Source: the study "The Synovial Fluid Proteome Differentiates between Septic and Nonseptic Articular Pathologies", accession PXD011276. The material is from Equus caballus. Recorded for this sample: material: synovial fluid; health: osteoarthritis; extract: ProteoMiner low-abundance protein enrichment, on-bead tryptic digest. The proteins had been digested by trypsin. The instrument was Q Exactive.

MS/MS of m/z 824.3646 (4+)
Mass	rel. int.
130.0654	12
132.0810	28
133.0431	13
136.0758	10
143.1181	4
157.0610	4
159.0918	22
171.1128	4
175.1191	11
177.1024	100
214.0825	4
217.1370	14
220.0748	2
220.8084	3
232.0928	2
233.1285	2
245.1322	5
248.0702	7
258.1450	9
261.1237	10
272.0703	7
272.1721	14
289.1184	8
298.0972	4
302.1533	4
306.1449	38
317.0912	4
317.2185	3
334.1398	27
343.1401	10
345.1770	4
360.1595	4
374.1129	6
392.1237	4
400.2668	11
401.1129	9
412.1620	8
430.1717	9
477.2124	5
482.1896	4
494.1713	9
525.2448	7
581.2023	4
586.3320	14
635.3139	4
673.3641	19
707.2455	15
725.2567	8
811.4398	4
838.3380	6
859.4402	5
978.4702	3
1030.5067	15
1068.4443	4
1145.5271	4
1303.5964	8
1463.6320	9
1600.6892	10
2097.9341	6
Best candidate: [Carbamidomethyl]-FEC[Carbamidomethyl]SSGLMLDGPTEIHC[Carbamidomethyl]SADGNWSGEKPR - 0.75
Matched peaks:
  177.1024 a_1
  306.1449 a_2
  334.1398 b_2
  159.0918 W immonium
  673.3641 y_6
  707.2455 b_6-H2O
  1030.5067 y_9
  272.1721 y_2
  217.1370 internal-LM-CO
  586.3320 y_5
  133.0431 C(cam) immonium
  175.1191 y_1
  400.2668 y_3
  1600.6892 y_14
  258.1450 internal-EK
  494.1713 b_3
  1463.6320 y_13
  725.2567 b_6
  1303.5964 y_12
  248.0702 internal-C[Carbamidomethyl]S
  838.3380 b_7
  2097.9341 y_19
  859.4402 y_7
  245.1322 internal-LM
  214.0825 internal-SSG-H2O
  171.1128 internal-GL
  581.2023 b_4
  143.1181 internal-GL-CO
  345.1770 internal-SSGL
  298.0972 internal-HC[Carbamidomethyl]
  360.1595 internal-MLD
  392.1237 internal-C[Carbamidomethyl]SSG
  1145.5271 y_10
  302.1533 internal-GLM
  220.0748 internal-C[Carbamidomethyl]S-CO
  232.0928 internal-SSG